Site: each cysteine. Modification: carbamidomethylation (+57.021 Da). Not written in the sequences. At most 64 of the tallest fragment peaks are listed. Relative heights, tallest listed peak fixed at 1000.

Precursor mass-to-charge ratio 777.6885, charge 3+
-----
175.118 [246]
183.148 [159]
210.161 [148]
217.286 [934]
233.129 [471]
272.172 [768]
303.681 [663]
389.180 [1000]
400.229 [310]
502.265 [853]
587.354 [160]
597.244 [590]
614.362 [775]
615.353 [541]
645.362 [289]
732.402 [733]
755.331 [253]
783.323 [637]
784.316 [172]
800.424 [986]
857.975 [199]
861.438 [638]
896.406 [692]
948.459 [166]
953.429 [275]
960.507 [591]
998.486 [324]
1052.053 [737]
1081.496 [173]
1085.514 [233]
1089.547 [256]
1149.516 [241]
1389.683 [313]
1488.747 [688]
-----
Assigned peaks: y1 175.12, y2 272.17, y3 400.23, y5 614.36, y7 800.42, y10 1149.52, b5 597.24, b6 783.32, b7 896.41, b8 953.43, b9 1081.50, y9-CH4SO 998.49, y10-CH4SO 1085.51, a6 755.33
Putative peptide: HLGCEWLGQTSDM[Oxidation]GETIQPR
Confidence: 99%
Chemical formula: C97H151N29O34S2
Error: +0.7 ppm
Cleavages seen: 11 of 19
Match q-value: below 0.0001
Protein match: Aminoacyltransferase (IGS65_004440, A0AAX1K6G2)
Position in protein: 136-155
Species: Streptococcus mutans
Residues whose order the peaks leave open: H1-E5, S11-M13, G14-E15, T16-I17

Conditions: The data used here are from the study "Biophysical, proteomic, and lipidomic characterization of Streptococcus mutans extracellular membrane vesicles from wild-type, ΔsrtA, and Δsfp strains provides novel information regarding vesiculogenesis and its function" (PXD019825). This one is from Streptococcus mutans serotype C. Experimental condition: material: cytoplasmic membrane; medium: Terleckyj defined medium; genotype: wild type. Digestion of the proteins employed trypsin. MS used: Q Exactive HF.